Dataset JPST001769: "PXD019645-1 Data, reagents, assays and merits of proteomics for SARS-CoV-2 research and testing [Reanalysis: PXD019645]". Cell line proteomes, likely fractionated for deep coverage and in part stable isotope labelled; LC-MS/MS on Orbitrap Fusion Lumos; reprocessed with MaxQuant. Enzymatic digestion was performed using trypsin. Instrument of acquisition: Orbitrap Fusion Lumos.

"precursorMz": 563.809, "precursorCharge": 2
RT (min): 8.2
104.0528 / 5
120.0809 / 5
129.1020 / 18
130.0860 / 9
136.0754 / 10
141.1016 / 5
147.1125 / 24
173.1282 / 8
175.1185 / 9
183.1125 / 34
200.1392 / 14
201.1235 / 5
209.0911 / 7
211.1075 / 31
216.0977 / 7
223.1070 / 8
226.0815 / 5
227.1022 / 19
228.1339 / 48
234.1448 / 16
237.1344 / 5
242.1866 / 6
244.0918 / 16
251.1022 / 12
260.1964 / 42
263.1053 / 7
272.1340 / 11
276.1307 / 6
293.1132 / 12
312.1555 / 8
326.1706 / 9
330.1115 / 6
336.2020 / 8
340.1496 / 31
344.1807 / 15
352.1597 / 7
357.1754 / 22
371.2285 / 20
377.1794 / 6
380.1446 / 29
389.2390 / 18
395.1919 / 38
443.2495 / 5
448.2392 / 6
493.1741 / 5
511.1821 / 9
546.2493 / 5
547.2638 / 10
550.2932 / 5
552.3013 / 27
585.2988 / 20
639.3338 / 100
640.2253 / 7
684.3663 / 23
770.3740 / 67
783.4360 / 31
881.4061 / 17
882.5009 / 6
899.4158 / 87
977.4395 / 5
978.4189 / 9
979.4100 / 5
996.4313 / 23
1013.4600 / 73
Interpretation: [Acetyl]-TTVVVHVDSK
Conf.: 0.99
Modifications: acetylation on the N-terminus | Matched intensity: 17% | Backbone bonds with an ion: 7 of 9 | Neutral mass: 1125.603 Da | Order taken from the database: T1-T2, V7-D8
Annotated peaks:
104.0528 / 5 <?>
120.0809 / 5 <?>
129.1020 / 18 <y1-H2O>
130.0860 / 9 <y1-NH3>
136.0754 / 10 <?>
141.1016 / 5 <?>
147.1125 / 24 <y1>
173.1282 / 8 <?>
175.1185 / 9 <?>
183.1125 / 34 <?>
200.1392 / 14 <?>
201.1235 / 5 <?>
209.0911 / 7 <?>
211.1075 / 31 <?>
216.0977 / 7 <?>
223.1070 / 8 <?>
226.0815 / 5 <?>
227.1022 / 19 <b2-H2O>
228.1339 / 48 <?>
234.1448 / 16 <y2>
237.1344 / 5 <?>
242.1866 / 6 <?>
244.0918 / 16 <?>
251.1022 / 12 <?>
260.1964 / 42 <?>
263.1053 / 7 <?>
272.1340 / 11 <?>
276.1307 / 6 <?>
293.1132 / 12 <?>
312.1555 / 8 <?>
326.1706 / 9 <b3-H2O>
330.1115 / 6 <?>
336.2020 / 8 <?>
340.1496 / 31 <?>
344.1807 / 15 <b3>
352.1597 / 7 <?>
357.1754 / 22 <?>
371.2285 / 20 <?>
377.1794 / 6 <?>
380.1446 / 29 <?>
389.2390 / 18 <?>
395.1919 / 38 <?>
443.2495 / 5 <b4>
448.2392 / 6 <y4>
493.1741 / 5 <?>
511.1821 / 9 <?>
546.2493 / 5 <?>
547.2638 / 10 <?>
550.2932 / 5 <?>
552.3013 / 27 <?>
585.2988 / 20 <y5>
639.3338 / 100 <?>
640.2253 / 7 <?>
684.3663 / 23 <y6>
770.3740 / 67 <?>
783.4360 / 31 <y7>
881.4061 / 17 <?>
882.5009 / 6 <y8>
899.4158 / 87 <?>
977.4395 / 5 <?>
978.4189 / 9 <?>
979.4100 / 5 <?>
996.4313 / 23 <?>
1013.4600 / 73 <?>